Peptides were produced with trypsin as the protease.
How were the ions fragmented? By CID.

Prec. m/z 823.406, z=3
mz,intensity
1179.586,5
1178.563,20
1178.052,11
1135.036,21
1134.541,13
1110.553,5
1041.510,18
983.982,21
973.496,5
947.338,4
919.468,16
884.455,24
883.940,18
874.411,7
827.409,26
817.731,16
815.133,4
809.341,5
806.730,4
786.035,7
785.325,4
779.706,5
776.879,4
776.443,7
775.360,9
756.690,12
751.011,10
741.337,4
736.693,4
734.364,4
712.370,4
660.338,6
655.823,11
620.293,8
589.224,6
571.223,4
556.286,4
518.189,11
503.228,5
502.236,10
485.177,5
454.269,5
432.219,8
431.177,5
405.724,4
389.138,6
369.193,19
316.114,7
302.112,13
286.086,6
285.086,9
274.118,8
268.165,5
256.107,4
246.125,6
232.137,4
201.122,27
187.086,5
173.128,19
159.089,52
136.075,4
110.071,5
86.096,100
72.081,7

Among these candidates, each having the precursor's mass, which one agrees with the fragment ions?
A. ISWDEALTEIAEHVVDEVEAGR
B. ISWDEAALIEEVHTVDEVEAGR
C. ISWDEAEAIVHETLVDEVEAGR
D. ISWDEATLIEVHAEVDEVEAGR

A
The counts of b and y ions that match are 20 for A, 13 for B, 14 for C and 15 for D.

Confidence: 0.99
Matched peaks:
232.137,y2
432.219,y4
660.338,y6
775.360,y7
874.411,y8
973.496,y9
1110.553,y10
620.293,y11(2+)
655.823,y12(2+)
712.370,y13(2+)
776.879,y14(2+)
827.409,y15(2+)
883.940,y16(2+)
919.468,y17(2+)
983.982,y18(2+)
1041.510,y19(2+)
1134.541,y20(2+)
1178.052,y21(2+)
201.122,b2
502.236,b4
369.193,b3-H2O
173.128,a2
817.731,prec-NH3(3+)
246.125,int SW-CO
256.107,int SW-H2O
274.118,int SW
302.112,int WD
316.114,int DEA
518.189,int SWDE
72.081,immonium V
86.096,immonium L/I
110.071,immonium H
159.089,immonium W
1135.036,y20(2+) iso1
1178.563,y21(2+) iso1